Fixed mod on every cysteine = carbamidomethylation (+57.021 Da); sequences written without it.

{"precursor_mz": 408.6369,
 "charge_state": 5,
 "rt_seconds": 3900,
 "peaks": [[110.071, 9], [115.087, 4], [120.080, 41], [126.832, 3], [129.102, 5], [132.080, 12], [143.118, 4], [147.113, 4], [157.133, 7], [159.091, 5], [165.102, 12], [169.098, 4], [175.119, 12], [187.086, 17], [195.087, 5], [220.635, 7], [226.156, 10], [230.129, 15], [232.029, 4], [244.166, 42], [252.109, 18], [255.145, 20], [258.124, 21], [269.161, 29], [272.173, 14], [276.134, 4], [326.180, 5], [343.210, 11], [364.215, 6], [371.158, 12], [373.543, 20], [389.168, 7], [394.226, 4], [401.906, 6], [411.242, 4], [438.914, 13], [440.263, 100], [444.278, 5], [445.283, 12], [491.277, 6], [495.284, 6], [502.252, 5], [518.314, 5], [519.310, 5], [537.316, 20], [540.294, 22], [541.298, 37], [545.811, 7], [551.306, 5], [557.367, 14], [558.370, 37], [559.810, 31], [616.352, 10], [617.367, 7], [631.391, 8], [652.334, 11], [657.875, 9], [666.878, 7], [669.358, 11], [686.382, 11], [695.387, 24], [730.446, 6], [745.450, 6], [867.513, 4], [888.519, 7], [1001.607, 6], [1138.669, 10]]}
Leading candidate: HNHLLGK[Trimethyl]FELTGIPPAPR
P(correct): 85%
Competing matches: another sequence or form (15%)
Molecular formula: C95H151N27O23; Calculated mass: 2038.1476 Da; Error: +0.2 ppm; Explained intensity: 51%; Backbone bonds with an ion: 13 of 17; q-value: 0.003; Protein match: Chaperonin protein BiP (TGME49_311720, A0A125YJG5); Species: Toxoplasma gondii
Peak identities: 175.119 = y1 +R, 272.173 = y2 +P, 343.210 = y3 +A, 440.263 = y4 +P, 220.635 = y4^2, 537.316 = y5 +P, 269.161 = y5^2, 252.109 = b2 +HN, 389.168 = b3 +H, 195.087 = b3^2, 502.252 = b4 +L, 495.284 = b8^2, 559.810 = b9^2 +E, 373.543 = b9^3, 616.352 = b10^2 +L, 411.242 = b10^3, 666.878 = b11^2 +T, 695.387 = b12^2 +G, 255.145 = y2-17, 326.180 = y3-17, 371.158 = b3-18, 657.875 = b11-18^2, 686.382 = b12-18^2, 169.098 = int(PA), 110.071 = immonium H, 120.080 = immonium F

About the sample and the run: The sample is from Toxoplasma gondii ME49. The protein sample was treated with trypsin for digestion. MS/MS acquired on Orbitrap Eclipse.